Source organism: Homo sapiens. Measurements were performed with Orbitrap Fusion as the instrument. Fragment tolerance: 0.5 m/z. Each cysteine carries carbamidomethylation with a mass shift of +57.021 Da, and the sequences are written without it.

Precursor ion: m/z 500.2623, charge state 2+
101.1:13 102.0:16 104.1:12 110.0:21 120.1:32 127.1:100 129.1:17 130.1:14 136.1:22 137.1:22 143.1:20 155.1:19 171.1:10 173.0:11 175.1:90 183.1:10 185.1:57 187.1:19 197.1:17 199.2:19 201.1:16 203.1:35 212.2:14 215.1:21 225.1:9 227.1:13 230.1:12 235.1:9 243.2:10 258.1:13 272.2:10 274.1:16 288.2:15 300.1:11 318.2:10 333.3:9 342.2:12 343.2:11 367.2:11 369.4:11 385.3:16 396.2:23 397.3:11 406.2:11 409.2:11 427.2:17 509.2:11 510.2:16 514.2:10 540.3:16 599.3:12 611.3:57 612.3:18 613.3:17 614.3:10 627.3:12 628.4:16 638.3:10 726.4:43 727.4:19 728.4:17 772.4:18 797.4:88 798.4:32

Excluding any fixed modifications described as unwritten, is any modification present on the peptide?
Yes - a heavy SILAC label on R9.

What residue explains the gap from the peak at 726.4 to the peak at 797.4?
Here the gap is 71.0, a match for alanine (A) with its residue mass of 71.0.

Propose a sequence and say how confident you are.
AMADALLER[+10.0083] (prob. 99%)

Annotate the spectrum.
185.1 y1 | 427.2 y3 | 540.3 y4 | 611.3 y5 | 726.4 y6 | 797.4 y7 | 203.1 b2 | 274.1 b3 | 409.2 y3-H2O | 175.1 a2 | 104.1 immonium M | 612.3 y5 iso1 | 727.4 y6 iso1 | 798.4 y7 iso1

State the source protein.
Serine hydroxymethyltransferase, mitochondrial (SHMT2, P34897), residues 360 to 368.